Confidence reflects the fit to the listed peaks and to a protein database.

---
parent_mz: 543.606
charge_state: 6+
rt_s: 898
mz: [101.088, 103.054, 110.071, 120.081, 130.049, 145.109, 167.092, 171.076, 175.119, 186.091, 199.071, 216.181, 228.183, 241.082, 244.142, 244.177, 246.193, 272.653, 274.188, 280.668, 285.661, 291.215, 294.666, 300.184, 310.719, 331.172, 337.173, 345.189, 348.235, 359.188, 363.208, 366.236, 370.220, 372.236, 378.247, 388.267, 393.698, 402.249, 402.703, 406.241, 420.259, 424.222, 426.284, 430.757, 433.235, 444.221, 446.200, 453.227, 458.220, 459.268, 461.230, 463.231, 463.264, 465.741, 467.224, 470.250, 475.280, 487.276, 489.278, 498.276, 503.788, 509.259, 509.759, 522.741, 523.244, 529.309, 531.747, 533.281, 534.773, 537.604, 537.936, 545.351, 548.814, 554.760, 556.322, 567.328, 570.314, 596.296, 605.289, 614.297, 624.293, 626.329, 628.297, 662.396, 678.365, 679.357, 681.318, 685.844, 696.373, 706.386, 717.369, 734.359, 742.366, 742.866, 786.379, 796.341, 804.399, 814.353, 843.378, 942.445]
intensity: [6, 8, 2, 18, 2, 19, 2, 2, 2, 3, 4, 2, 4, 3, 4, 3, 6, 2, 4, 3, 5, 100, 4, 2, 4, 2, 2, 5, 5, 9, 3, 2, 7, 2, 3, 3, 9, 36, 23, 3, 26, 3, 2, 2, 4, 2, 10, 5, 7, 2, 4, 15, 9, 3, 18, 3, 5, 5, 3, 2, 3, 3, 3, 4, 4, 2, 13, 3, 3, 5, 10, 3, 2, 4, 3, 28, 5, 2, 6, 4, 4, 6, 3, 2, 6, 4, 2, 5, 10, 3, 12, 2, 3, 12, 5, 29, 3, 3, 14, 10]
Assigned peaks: {"intact tag": 145.109, "b(3)(2+)": 244.142, "b(4)(2+)": 272.653, "y(1)-NH3": 274.188, "y(1)": 291.215, "b(2)": 331.172, "y(2)": 406.241, "y(3)": 463.264, "b(3)-NH3": 470.250, "b(3)": 487.276, "b(10)(2+)": 534.773, "y(14)(2+)": 734.359}
Sequence: [iTRAQ4plex]-GERGPPGESGAAGPTGPIGSRGPSGPPGPDGN[Deamidated]K[iTRAQ4plex] (40%)

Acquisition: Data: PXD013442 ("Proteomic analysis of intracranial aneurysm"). Organism of origin: Homo sapiens. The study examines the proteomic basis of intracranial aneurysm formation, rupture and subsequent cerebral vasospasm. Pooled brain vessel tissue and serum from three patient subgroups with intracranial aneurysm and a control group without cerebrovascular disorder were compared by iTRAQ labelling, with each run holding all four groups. Sample details: material: brain vessel tissue; groups in itraq mix: control and three intracranial aneurysm subgroups (pooled). The proteins were cleaved with trypsin. Run on LTQ Orbitrap, fragmented with HCD.